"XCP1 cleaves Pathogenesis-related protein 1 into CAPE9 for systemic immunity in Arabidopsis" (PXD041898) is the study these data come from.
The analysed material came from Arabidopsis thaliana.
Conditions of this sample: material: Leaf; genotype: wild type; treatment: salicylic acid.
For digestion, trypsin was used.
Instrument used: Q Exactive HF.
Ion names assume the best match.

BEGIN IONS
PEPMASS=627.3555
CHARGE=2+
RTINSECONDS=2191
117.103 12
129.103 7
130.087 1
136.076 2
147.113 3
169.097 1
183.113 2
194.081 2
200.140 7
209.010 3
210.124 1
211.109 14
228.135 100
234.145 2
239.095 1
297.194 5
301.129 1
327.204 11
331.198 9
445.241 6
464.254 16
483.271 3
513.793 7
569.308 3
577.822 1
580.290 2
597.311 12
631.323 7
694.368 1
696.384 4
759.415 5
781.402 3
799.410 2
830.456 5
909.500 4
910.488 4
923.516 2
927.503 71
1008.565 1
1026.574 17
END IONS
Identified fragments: 147.113 [y(1) +K] | 234.145 [y(2) +S] | 331.198 [y(3) +P] | 445.241 [y(4) +N] | 631.323 [y(5) +W] | 759.415 [y(6) +K] | 830.456 [y(7) +A] | 927.503 [y(8) +P] | 464.254 [y(8)++] | 1026.574 [y(9) +V] | 513.793 [y(9)++] | 577.822 [y(10)++ +Q] | 228.135 [b(2) +VQ] | 327.204 [b(3) +V] | 923.516 [b(8)] | 129.103 [y(1)-H2O] | 130.087 [y(1)-NH3] | 909.500 [y(8)-H2O] | 910.488 [y(8)-NH3] | 1008.565 [y(9)-H2O] | 569.308 [y(10)-NH3++] | 210.124 [b(2)-H2O] | 211.109 [b(2)-NH3] | 200.140 [a(2)] | 169.097 [internal PA] | 297.194 [internal PAK] | 301.129 [internal WN] | 483.271 [internal PAKW] | 597.311 [internal PAKWN] | 694.368 [internal PAKWNP]
Sequence: VQVPAKWNPSK (0.99)
Modifications: none; Elemental formula: C58H92N16O15; Calculated mass: 1252.6928 Da; Bonds covered: 10 of 10; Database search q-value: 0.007; Protein match: Oxygen-evolving enhancer protein 2-1, chloroplastic (PSBP1, Q42029); Protein positions: 105-115